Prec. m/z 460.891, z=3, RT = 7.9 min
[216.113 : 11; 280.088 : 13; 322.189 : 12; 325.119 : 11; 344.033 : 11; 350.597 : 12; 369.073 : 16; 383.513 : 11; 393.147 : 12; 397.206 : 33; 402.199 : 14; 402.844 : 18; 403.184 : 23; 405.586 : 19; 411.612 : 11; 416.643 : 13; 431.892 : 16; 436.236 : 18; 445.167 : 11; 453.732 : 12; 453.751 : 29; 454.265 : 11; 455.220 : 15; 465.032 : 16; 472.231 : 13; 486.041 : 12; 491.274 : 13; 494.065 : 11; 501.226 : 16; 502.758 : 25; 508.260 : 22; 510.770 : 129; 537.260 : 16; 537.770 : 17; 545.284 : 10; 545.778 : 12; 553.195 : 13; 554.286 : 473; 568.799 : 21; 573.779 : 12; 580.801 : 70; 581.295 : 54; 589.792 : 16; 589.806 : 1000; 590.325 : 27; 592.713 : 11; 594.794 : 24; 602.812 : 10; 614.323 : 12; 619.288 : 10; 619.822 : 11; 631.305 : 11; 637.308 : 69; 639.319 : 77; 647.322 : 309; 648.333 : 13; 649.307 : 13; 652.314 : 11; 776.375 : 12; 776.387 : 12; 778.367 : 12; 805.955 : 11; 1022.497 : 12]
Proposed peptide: SDASNIRNSNFR
Conf.: 0.99
Elemental formula: C55H89N21O21
Monoisotopic mass: 1379.6542 Da
Share of listed intensity explained: 76%
Bond coverage: 9 of 11
Observed mass: 1379.651 Da
Annotated peaks:
mz,ion
322.189,y2+
436.236,y3+
637.308,y5+
397.206,y6++
453.751,y7++
510.770,y8++
554.286,y9++
589.806,y10++
647.322,y11++
619.288,y5-H2O+
776.375,y6-NH3+
545.284,y9-H2O++
545.778,y9-NH3++
580.801,y10-H2O++
581.295,y10-NH3++
455.220,p-NH3+++
472.231,internal-RNSN

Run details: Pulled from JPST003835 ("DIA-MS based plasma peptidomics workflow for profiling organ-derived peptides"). The sample comes from Mus musculus. Conditions of this sample: material: pancreas; extract: endogenous peptide extract. Sample preparation did not include digestion with a protease. Source instrument: timsTOF HT.